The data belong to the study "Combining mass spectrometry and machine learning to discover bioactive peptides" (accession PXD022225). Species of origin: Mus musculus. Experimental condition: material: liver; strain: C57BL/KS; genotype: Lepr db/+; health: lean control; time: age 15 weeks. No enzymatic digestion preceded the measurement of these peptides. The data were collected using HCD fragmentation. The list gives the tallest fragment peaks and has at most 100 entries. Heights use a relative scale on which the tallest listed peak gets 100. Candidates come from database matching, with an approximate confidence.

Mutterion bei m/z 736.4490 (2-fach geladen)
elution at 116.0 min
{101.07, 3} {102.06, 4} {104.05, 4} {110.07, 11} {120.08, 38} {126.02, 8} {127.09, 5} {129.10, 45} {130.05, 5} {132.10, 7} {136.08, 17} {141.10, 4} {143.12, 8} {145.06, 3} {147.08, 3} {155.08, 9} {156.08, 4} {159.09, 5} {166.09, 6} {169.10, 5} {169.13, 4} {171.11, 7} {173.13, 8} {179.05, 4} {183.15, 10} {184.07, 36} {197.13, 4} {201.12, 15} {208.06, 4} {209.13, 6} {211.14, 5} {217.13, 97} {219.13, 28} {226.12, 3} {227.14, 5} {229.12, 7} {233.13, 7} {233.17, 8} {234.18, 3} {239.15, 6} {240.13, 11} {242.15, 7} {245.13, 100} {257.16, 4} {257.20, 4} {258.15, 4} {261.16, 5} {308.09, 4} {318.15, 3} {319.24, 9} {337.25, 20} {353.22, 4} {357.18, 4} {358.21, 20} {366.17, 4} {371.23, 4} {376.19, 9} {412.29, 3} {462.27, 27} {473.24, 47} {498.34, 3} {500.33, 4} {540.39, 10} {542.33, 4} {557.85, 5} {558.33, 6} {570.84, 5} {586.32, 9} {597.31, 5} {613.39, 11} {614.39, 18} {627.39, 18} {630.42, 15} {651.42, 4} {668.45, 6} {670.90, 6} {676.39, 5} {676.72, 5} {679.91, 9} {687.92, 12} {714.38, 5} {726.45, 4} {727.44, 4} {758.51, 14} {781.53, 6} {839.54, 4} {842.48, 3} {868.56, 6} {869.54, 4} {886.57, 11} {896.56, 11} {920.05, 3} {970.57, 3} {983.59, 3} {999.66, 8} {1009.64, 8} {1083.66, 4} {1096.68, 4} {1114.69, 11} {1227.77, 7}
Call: PFLDIQKKLGISL
Certainty: 99%
Molecular formula: C70H118N16O18 | Theoretical neutral mass: 1470.8810 Da | Error: +1.7 ppm | Intensity explained: 62% | Protein: NADH dehydrogenase [ubiquinone] iron-sulfur protein 5 (Ndufs5, Q99LY9) | Protein positions: 2-14 | Protein's organism: Mus musculus | Neutral mass: 1470.883 Da | Stretches of unproven order: none
Interpreted peaks: 101.07: imm(Q); 120.08: imm(F); 132.10: y1; 143.12: int. LG-CO; 171.11: int. LG; 201.12: y2-H2O; 217.13: a2; 219.13: y2; 229.12: int. LD; 233.17: int. FL-CO; 240.13: int. GIS-H2O; 242.15: int. IQ; 245.13: b2; 257.16: int. QK; 257.20: int. KK; 258.15: int. GIS; 261.16: int. FL; 357.18: int. DIQ; 358.21: b3; 371.23: y4-H2O; 376.19: int. FLD; 412.29: int. KLGI; 473.24: b4; 498.34: int. IQKK; 500.33: y9++; 542.33: b9++; 557.85: y10++; 558.33: a5; 570.84: b10++; 586.32: b5; 613.39: y6-NH3; 614.39: y11++; 627.39: b11++; 630.42: y6; 670.90: b12++; 687.92: y12++; 714.38: b6; 727.44: parent-H2O++; 758.51: y7; 842.48: b7; 868.56: y8-H2O; 869.54: y8-NH3; 886.57: y8; 970.57: b8; 999.66: y9; 1083.66: b9; 1096.68: y10-H2O; 1114.69: y10; 1227.77: y11